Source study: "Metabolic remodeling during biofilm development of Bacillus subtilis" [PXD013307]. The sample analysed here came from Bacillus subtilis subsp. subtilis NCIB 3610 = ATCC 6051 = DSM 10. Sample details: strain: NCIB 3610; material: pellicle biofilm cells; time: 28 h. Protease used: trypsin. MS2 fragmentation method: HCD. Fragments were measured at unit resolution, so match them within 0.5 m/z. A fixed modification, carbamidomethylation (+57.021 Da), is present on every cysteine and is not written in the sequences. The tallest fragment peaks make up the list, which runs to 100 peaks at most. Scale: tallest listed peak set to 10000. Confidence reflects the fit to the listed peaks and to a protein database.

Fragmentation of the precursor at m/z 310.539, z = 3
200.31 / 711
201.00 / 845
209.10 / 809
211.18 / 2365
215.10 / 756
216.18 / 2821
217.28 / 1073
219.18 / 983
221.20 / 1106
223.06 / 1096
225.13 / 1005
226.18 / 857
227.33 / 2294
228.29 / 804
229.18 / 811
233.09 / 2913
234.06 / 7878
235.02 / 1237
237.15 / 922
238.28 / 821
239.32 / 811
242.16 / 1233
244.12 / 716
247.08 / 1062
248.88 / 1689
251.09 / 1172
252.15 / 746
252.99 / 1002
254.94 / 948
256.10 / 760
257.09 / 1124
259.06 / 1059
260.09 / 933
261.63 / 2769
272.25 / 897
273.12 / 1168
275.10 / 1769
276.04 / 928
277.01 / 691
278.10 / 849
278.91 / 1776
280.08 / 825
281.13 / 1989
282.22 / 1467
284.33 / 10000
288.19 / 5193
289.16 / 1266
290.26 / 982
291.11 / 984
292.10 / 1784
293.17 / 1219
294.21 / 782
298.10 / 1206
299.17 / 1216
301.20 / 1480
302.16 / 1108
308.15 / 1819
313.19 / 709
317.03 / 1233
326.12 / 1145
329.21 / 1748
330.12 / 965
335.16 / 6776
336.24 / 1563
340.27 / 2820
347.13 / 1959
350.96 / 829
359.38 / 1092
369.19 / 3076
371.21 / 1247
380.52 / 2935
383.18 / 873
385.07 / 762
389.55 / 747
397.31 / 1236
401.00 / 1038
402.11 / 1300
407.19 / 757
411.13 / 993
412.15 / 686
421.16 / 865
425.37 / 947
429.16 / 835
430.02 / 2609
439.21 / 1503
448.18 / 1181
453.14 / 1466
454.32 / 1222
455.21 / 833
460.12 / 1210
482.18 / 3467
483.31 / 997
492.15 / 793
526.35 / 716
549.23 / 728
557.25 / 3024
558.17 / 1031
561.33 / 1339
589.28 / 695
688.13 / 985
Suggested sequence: AVK(but)LLTSK
Match probability: 85%
Also possible: another sequence or form (confidence 15%)
Modifications: butyrylation on K3
Chemical formula: C43H80N10O12
Monoisotopic mass: 928.5957 Da
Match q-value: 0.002
Protein: Small ribosomal subunit protein uS2 (rpsB, P21464)
Neutral mass: 928.595 Da
Fragment annotation:
* 234.06 = y2
* 335.16 = y3
* 369.19 = b3
* 448.18 = y4
* 482.18 = b4
* 483.31 = b4 isotope
* 561.33 = y5